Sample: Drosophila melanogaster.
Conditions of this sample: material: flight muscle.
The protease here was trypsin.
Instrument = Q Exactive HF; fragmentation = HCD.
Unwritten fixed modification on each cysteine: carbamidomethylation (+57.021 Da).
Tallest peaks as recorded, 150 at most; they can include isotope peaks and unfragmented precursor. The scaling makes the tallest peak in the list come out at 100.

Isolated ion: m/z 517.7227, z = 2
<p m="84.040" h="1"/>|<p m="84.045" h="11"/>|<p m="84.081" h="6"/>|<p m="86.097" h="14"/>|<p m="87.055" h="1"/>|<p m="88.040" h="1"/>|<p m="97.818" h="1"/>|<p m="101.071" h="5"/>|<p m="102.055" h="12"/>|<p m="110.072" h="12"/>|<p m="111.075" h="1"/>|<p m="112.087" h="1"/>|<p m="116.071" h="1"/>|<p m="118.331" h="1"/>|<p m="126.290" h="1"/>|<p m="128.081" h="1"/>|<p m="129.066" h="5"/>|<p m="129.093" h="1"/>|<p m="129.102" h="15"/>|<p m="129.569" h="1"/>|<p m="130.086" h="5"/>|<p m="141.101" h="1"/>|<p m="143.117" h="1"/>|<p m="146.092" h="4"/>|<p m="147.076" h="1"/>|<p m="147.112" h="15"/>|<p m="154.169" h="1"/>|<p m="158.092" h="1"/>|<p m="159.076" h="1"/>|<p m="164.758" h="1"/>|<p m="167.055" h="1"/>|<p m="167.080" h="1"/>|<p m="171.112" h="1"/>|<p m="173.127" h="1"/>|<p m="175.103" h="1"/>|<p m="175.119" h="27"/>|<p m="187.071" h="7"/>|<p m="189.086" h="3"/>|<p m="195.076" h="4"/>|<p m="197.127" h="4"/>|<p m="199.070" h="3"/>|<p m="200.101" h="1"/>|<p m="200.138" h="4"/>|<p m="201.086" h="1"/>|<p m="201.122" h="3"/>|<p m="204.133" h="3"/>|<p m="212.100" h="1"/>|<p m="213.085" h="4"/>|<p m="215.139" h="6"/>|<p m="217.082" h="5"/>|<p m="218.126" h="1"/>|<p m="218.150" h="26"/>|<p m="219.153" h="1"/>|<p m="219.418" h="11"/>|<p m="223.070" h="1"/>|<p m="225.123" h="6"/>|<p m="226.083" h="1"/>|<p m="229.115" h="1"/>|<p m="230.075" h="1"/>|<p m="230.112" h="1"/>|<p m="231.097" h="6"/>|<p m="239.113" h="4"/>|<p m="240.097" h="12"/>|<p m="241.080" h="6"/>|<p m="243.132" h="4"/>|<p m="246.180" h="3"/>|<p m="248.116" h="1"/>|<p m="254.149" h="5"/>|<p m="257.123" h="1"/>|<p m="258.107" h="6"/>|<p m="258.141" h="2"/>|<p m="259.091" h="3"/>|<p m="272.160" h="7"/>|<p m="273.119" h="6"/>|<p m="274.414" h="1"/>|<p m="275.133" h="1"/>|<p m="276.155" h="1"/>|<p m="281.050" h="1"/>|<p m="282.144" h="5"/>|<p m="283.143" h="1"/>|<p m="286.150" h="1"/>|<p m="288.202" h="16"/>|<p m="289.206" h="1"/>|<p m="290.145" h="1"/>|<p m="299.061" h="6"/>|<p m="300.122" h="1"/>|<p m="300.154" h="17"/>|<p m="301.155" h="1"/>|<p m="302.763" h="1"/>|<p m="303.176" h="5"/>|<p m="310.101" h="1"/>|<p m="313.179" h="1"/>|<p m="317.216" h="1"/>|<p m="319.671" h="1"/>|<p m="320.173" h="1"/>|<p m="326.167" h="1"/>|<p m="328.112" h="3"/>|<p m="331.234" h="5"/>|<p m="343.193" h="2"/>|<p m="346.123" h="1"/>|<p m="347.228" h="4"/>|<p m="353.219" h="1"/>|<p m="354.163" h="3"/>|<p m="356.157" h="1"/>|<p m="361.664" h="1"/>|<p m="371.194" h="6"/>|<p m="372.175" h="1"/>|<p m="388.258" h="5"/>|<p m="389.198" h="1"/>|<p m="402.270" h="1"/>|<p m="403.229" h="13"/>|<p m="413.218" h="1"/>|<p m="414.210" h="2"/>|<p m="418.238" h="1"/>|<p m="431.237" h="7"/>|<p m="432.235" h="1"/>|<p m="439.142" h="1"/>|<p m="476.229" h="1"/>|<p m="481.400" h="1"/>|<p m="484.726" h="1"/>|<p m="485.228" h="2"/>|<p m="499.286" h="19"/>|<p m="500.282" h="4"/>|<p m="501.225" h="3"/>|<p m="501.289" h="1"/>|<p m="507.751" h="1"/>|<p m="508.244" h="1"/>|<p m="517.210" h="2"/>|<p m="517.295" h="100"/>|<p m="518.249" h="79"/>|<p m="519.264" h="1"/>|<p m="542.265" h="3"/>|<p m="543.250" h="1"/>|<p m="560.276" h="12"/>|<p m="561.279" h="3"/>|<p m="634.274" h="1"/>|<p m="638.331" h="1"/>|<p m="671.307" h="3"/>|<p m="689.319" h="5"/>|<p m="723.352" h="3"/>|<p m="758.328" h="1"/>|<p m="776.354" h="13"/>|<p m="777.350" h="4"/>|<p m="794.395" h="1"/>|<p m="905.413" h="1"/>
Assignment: EESEEQQR
Chance of being right: 99%
Mods: none
Monoisotopic mass: 1033.4312 Da
Intensity explained: 19%
Backbone bonds with an ion: 6 of 7
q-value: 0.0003
Taxon: Drosophila melanogaster
Neutral mass: 1033.431 Da
Order taken from the database: none
Assignments:
175.119,y1
303.176,y2
431.237,y3
560.276,y4
689.319,y5
776.354,y6
259.091,b2
346.123,b3
158.092,y1-NH3
286.150,y2-NH3
414.210,y3-NH3
542.265,y4-H2O
543.250,y4-NH3
671.307,y5-H2O
241.080,b2-H2O
328.112,b3-H2O
102.055,a1
231.097,a2
84.045,E-H2O immonium
101.071,Q immonium
112.087,R-NH3 immonium
561.279,y4 iso1
777.350,y6 iso1